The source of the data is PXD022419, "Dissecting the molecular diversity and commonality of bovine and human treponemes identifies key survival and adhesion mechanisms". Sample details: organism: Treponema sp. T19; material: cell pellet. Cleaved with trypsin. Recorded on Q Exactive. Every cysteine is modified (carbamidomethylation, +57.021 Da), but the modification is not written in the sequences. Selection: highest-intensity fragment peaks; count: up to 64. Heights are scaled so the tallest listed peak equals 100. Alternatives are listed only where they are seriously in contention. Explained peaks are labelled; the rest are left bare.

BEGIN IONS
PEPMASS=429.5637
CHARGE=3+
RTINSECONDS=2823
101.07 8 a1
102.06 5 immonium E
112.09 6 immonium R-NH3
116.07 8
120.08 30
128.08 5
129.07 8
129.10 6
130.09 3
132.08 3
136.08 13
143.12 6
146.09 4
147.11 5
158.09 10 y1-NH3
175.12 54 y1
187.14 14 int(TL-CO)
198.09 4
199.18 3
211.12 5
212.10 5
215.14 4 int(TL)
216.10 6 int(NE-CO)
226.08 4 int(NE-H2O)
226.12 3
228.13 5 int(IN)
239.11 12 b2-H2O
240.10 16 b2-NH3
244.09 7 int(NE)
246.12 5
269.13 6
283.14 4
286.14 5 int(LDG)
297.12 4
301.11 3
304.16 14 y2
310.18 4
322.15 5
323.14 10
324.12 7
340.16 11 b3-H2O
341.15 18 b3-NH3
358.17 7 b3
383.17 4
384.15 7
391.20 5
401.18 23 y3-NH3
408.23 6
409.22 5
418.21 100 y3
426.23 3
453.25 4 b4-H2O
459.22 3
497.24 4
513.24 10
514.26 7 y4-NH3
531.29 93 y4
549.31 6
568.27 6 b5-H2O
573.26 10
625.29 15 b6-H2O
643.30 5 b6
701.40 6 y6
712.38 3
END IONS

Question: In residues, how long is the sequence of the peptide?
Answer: Number of residues: 11.

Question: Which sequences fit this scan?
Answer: QQTLDGLINER (prob. 99%)

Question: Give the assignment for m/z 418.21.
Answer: The signal at m/z 418.21 corresponds to y3, namely the last 3 residues (NER), charge 1+.